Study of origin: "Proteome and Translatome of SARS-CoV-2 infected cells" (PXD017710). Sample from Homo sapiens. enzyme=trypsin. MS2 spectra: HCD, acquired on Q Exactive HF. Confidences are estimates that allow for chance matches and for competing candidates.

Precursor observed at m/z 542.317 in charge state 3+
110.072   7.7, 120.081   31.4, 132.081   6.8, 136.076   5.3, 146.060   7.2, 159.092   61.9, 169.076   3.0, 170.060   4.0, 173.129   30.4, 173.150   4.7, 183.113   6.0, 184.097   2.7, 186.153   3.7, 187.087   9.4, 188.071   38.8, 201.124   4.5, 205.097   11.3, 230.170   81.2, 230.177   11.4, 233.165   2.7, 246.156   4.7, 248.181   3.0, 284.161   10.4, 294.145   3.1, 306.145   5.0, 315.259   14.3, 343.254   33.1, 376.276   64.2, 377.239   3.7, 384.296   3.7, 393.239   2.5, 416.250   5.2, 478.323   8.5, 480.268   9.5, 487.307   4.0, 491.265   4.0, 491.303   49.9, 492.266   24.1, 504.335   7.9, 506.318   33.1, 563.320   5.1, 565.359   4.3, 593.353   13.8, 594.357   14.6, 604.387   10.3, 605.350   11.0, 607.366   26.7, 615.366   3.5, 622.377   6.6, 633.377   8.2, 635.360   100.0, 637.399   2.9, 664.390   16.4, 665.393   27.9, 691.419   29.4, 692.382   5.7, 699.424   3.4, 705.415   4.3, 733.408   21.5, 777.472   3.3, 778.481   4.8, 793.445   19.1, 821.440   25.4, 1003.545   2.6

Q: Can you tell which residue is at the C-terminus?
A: Lysine (K)

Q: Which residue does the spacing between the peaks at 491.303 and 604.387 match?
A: The gap equals 113.084 and corresponds to leucine or isoleucine (L/I), which has a residue mass of 113.084.

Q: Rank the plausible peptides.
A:
1. (tmt)-LYEWISIDK(tmt) (confidence 99%)

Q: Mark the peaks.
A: 136.076 is Imm-Y | 159.092 is Imm-W | 173.129 is int(IS-CO) | 183.113 is int(IS-H2O) | 201.124 is int(IS) | 230.170 is cleaved tag | 246.156 is y2++ | 315.259 is a1 | 343.254 is b1 | 376.276 is y1 | 478.323 is a2 | 491.303 is y2 | 506.318 is b2 | 604.387 is y3 | 607.366 is a3 | 635.360 is b3 | 691.419 is y4 | 793.445 is a4 | 821.440 is b4 | 1003.545 is b6-H2O

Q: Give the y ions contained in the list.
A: y1, y2, y3 and y4.

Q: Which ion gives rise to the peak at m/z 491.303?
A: The peak at m/z 491.303 comes from y2, that is, the last 2 residues (DK), charge 1+.